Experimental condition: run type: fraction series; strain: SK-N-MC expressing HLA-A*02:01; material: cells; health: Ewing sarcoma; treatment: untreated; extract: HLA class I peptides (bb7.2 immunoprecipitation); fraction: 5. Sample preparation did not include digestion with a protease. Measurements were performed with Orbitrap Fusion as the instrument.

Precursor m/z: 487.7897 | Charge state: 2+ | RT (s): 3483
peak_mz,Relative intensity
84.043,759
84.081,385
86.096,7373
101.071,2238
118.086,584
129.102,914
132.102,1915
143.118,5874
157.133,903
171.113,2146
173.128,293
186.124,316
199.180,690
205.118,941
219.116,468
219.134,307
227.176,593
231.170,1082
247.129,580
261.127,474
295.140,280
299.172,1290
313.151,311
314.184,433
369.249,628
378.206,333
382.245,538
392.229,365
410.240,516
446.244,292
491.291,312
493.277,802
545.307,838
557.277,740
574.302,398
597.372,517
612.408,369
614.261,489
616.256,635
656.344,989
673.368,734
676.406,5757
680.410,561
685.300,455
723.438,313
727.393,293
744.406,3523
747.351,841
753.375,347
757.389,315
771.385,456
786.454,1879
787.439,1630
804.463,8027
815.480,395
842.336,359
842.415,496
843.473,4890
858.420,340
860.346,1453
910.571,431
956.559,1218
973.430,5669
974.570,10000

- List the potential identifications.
  GLQGKIM[Oxidation]VL
Estimated probability: 0.99
Competing matches: none close

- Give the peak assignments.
  84.081: imm K-NH3, 86.096: imm L/I, 101.071: imm Q, 132.102: y1, 143.118: a2, 171.113: b2, 186.124: int GK, 231.170: y2, 261.127: int IM[Oxidation], 299.172: b3, 314.184: int QGK, 378.206: y3, 446.244: int GKIM[Oxidation], 491.291: y4, 597.372: b6, 612.408: y6-CH4SO, 676.406: y6, 680.410: b7-CH4SO, 744.406: b7, 787.439: y7-NH3, 804.463: y7, 815.480: a8, 843.473: b8, 974.570: precursor